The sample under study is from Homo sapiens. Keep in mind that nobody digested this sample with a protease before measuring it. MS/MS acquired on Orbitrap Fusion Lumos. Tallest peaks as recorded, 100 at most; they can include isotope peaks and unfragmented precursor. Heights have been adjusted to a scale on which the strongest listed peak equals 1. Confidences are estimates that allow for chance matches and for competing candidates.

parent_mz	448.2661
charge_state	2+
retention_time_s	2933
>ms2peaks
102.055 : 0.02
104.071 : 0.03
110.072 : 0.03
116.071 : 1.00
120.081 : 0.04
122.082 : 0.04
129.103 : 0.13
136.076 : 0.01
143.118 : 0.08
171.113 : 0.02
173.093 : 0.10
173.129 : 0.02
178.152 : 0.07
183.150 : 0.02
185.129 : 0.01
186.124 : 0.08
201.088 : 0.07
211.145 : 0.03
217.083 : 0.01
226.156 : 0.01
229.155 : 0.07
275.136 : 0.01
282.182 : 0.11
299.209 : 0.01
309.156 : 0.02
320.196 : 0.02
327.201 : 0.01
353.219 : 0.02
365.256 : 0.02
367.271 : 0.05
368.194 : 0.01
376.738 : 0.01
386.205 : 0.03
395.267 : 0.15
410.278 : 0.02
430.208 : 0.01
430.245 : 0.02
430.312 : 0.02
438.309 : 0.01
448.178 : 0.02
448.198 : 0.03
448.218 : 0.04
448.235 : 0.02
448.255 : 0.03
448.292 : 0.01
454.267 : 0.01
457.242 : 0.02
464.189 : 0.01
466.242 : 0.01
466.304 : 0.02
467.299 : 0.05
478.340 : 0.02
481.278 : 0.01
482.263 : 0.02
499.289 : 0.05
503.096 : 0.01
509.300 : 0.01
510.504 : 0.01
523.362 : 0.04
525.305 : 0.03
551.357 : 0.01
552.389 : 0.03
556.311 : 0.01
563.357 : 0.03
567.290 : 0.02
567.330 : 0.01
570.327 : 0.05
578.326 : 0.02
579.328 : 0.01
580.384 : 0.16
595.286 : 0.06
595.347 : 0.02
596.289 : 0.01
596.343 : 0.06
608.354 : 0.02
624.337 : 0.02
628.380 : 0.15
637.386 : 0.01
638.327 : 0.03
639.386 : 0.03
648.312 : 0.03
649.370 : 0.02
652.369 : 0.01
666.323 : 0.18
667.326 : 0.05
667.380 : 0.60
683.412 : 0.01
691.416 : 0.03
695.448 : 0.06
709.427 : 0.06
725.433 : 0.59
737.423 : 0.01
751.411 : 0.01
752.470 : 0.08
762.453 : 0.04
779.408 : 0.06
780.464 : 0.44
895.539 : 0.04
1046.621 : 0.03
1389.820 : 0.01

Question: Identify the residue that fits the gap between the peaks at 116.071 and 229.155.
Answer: Difference 113.084, in line with leucine or isoleucine (L/I) (residue mass 113.084).

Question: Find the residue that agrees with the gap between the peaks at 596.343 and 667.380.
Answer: Here the gap is 71.037, a match for alanine (A) with its residue mass of 71.037.

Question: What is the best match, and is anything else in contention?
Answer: AEGKPLALP
Match probability: 0.90
Alternatives: AEGKLPALP (prob. 0.05)

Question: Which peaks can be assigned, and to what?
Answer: 102.055: immonium E, 116.071: y1, 173.093: a2, 185.129: int. LA, 186.124: int. GK, 201.088: b2, 211.145: y2-H2O, 226.156: int. KP, 229.155: y2, 282.182: y3-H2O, 368.194: b4-H2O, 386.205: b4, 395.267: y4-H2O, 410.278: int. KPLA, 596.343: b6, 639.386: a7, 649.370: b7-H2O, 667.380: b7, 695.448: y7, 752.470: a8, 762.453: b8-H2O, 780.464: b8

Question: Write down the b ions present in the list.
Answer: b2, b4, b6, b7 and b8.

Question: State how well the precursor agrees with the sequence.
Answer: m/z calculated: 448.2660. Resulting error: +0.2 ppm.